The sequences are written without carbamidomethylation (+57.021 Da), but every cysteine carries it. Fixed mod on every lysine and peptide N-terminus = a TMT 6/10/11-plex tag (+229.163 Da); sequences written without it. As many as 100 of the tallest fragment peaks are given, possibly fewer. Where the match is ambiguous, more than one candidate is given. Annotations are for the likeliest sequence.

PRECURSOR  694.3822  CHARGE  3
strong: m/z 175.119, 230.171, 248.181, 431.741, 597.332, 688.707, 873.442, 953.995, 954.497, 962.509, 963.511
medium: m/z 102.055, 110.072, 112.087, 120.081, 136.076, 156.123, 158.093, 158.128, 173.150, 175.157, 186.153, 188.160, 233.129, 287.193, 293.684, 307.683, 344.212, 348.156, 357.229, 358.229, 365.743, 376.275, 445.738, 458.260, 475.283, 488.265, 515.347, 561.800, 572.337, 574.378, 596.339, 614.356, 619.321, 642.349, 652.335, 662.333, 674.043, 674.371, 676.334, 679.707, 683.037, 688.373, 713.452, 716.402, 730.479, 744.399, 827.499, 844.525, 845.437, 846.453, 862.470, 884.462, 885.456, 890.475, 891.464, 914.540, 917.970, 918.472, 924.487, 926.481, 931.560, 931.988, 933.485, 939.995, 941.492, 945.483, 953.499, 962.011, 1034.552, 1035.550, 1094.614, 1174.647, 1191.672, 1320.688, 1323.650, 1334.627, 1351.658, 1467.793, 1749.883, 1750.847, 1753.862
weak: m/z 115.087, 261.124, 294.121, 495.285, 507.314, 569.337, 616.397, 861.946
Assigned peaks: 175.12 is y1 | 730.48 is y4 | 365.74 is y4 2+ | 844.53 is y5 | 931.56 is y6 | 1094.61 is y7 | 1191.67 is y8 | 596.34 is y8 2+ | 1320.69 is y9 | 1467.79 is y10 | 287.19 is b1 | 344.21 is b2 | 458.26 is b3 | 614.36 is b4 | 307.68 is b4 2+ | 890.48 is b6 | 445.74 is b6 2+ | 619.32 is b9 2+ | 1351.66 is b10 | 676.33 is b10 2+ | 954.00 is b13 2+ | 158.09 is y1-NH3 | 515.35 is y2-NH3 | 616.40 is y3-NH3 | 713.45 is y4-NH3 | 357.23 is y4-NH3 2+ | 827.50 is y5-NH3 | 914.54 is y6-NH3 | 1174.65 is y8-NH3 | 652.34 is y9-NH3 2+ | 597.33 is b4-NH3 | 744.40 is b5-NH3 | 873.44 is b6-NH3 | 1334.63 is b10-NH3 | 945.48 is b13-NH3 2+ | 862.47 is a6 | 688.37 is parent-H2O 3+ | 688.71 is parent-NH3 3+ | 233.13 is internal-PY-CO | 261.12 is internal-PY | 348.16 is internal-PYS | 102.06 is immonium E | 112.09 is immonium R-NH3 | 120.08 is immonium F | 136.08 is immonium Y | 230.17 is tag ion | 954.50 is b13 2+ M+1
Sequence: GGNRFEPYSNPTKR
Chance of being right: 99%
Calculated monoisotopic mass: 2080.1220 Da
Precursor error: +1.3 ppm
Bonds covered: 11 of 13
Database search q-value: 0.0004
Protein match: Heterogeneous nuclear ribonucleoprotein M (Hnrnpm, Q9D0E1)
Organism: Mus musculus
Observed mass: 2080.125 Da

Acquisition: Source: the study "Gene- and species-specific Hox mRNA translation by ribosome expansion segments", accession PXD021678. Material from Mus musculus was analysed. Conditions of this sample: strain: C3H/10T1/2; material: cell lysate; extract: 4xS1m aptamer RNA pulldown, RNase A eluate. The proteins had been digested by trypsin. Measured on LTQ Orbitrap Elite (HCD).